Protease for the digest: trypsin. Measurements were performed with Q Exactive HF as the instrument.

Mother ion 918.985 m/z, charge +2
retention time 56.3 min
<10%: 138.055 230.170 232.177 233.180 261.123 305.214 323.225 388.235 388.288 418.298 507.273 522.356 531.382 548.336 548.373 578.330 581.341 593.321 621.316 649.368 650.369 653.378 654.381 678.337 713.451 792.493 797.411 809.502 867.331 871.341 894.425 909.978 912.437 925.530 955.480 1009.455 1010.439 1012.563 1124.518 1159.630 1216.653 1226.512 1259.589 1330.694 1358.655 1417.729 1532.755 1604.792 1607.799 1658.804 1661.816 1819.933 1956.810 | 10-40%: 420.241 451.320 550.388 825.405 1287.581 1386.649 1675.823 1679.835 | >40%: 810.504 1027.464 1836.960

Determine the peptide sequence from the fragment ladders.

The precursor at m/z 918.985 with charge 2+ has a neutral mass of 1835.955 Da.

Take water plus a proton (19.018) as the start and read the y series from the C-terminus:
y1 451.320: +432.302 = K(+304.21)
y2 550.388: +99.068 = V
y3 713.451: +163.063 = Y
y4 810.504: +97.053 = P
y5 925.530: +115.026 = D
y6 1012.563: +87.033 = S
y7 1159.630: +147.067 = F
y8 1216.653: +57.023 = G
y9 1330.694: +114.041 = N
y10 1417.729: +87.035 = S
From: last y ion; to: whole peptide (MH+); difference: 419.23 = D with the terminal +304.21

b fragments, read from the N-terminus, starting with one proton (1.007):
b1 420.241: +419.234 = D with the terminal +304.21
b2 507.273: +87.032 = S
b3 621.316: +114.043 = N
b4 678.337: +57.021 = G
b5 825.405: +147.068 = F
b6 912.437: +87.032 = S
b7 1027.464: +115.027 = D
b8 1124.518: +97.054 = P
b9 1287.581: +163.063 = Y
b10 1386.649: +99.068 = V
Last b ion to MH+ minus water: 432.30 = K(+304.21)

The assignment is [+304.2071]-DSNGFSDPYVK[+304.2071], and calculation gives its mass as 1835.955 Da.

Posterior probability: 0.99
Assigned peaks: 810.504 y4, 1027.464 b7, 1836.960 parent, 451.320 y1, 420.241 b1, 550.388 y2, 1287.581 b9, 825.405 b5, 1386.649 b10, 621.316 b3, 912.437 b6, 797.411 a5, 1259.589 a9, 678.337 b4, 1012.563 y6, 305.214 intact tag, 1010.439 b7-NH3, 925.530 y5, 1009.455 b7-H2O, 1417.729 y10, 909.978 parent-H2O^2+, 713.451 y3, 1216.653 y8, 507.273 b2, 1358.655 a10, 1124.518 b8, 1159.630 y7, 894.425 b6-H2O, 1330.694 y9, 792.493 y4-H2O, 261.123 internal PY, 593.321 a3